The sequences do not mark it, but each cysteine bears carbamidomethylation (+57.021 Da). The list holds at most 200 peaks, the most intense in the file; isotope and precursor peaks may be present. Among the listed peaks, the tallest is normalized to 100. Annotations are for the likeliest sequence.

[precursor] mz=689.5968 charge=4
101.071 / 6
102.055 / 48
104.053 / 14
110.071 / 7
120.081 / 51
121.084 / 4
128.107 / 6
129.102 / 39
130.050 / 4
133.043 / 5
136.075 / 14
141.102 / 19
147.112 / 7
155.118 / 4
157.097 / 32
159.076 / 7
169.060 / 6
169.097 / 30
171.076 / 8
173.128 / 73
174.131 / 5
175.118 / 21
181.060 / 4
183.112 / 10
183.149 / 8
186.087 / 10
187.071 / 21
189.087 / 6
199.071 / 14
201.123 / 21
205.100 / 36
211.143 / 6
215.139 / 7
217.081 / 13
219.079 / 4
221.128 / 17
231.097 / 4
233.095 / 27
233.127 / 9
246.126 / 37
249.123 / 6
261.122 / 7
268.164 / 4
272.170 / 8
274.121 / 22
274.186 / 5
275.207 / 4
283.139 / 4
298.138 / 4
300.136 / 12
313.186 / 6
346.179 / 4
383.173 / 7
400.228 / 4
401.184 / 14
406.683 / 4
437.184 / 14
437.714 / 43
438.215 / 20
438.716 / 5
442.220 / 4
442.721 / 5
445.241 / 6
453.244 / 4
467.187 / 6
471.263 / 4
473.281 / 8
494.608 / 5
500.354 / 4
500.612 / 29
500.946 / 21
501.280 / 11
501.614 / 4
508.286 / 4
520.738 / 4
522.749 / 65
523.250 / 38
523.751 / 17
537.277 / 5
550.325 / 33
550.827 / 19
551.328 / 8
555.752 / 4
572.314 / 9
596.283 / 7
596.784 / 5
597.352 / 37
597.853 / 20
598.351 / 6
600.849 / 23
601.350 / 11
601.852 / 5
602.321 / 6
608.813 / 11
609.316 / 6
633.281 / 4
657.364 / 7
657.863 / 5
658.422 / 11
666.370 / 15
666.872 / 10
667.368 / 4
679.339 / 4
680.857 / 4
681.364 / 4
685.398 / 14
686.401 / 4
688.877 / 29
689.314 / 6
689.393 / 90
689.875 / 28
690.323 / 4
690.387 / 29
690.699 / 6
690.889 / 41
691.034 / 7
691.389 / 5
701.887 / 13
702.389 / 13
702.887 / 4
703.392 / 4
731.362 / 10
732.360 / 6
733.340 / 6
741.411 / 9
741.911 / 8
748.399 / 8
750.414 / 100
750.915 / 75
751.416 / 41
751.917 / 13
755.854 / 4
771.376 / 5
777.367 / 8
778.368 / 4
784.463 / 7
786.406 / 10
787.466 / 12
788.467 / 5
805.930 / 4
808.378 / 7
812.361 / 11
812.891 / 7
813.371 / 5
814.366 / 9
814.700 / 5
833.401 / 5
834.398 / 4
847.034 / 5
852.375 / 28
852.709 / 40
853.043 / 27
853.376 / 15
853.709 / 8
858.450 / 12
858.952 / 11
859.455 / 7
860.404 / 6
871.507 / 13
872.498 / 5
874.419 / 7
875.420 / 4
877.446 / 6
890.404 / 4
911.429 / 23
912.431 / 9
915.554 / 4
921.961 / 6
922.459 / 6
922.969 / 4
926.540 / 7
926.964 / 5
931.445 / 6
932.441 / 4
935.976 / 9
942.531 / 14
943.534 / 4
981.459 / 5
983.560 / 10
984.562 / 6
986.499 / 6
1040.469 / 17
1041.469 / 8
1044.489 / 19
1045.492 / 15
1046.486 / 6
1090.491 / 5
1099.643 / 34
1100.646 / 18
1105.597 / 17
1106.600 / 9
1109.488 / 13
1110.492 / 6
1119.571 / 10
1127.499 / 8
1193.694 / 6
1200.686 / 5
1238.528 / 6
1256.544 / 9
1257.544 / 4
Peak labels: 175.118 -> y1 +R, 274.186 -> y2 +V, 500.354 -> y4 +LI, 658.422 -> y6 +GT, 787.466 -> y7 +E, 915.554 -> y8 +K, 1099.643 -> y10 +PS, 550.325 -> y10(2+), 1200.686 -> y11 +T, 600.849 -> y11(2+), 666.370 -> y12(2+) +M, 701.887 -> y13(2+) +A, 750.414 -> y14(2+) +P, 500.612 -> y14(3+), 858.450 -> y16(2+) +SE, 233.095 -> b2 +TM, 346.179 -> b3 +I, 812.361 -> b7, 406.683 -> b7(2+), 911.429 -> b8 +V, 1040.469 -> b9 +E, 520.738 -> b9(2+), 1127.499 -> b10 +S, 1256.544 -> b11 +E, 657.364 -> y12-H2O(2+), 741.411 -> y14-H2O(2+), 805.930 -> y15-H2O(2+), 1109.488 -> b10-H2O, 1238.528 -> b11-H2O, 205.100 -> a2, 298.138 -> int(EPA), 300.136 -> int(PAM), 313.186 -> int(PSK), 401.184 -> int(PAMT), 467.187 -> int(VHDD), 102.055 -> imm. E, 104.053 -> imm. M, 110.071 -> imm. H, 500.946 -> y14(3+)+i, 501.280 -> y14(3+)+2i, 501.614 -> y14(3+)+3i, 550.827 -> y10(2+)+i, 551.328 -> y10(2+)+2i, 601.350 -> y11(2+)+i, 601.852 -> y11(2+)+2i, 657.863 -> y12-H2O(2+)+i, 666.872 -> y12(2+)+i, 702.389 -> y13(2+)+i, 702.887 -> y13(2+)+2i, 703.392 -> y13(2+)+3i, 741.911 -> y14-H2O(2+)+i, 750.915 -> y14(2+)+i, 751.416 -> y14(2+)+2i, 751.917 -> y14(2+)+3i, 788.467 -> y7+i, 813.371 -> b7+i, 858.952 -> y16(2+)+i, 859.455 -> y16(2+)+2i, 912.431 -> b8+i, 1041.469 -> b9+i, 1100.646 -> y10+i, 1110.492 -> b10-H2O+i, 1257.544 -> b11+i
Top hit: TMIVHDDVESEPAMTPSKEGTLIVR (0.99)
Modifications: none
Molecular formula: C117H195N31O41S2
Monoisotopic mass: 2754.3568 Da
Mass error: +0.5 ppm
Intensity explained: 36%
Precursor neutral mass: 2754.358 Da
Order taken from the database: T1-M2, V4-D7, P16-S17, G20-T21

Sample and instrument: The sample comes from Homo sapiens. Experimental condition: method: strong cation exchange fractionation; extract: strong cation exchange peptide fraction; fraction: SCX fraction 5. Proteins were digested with trypsin. Fragmentation mode: HCD.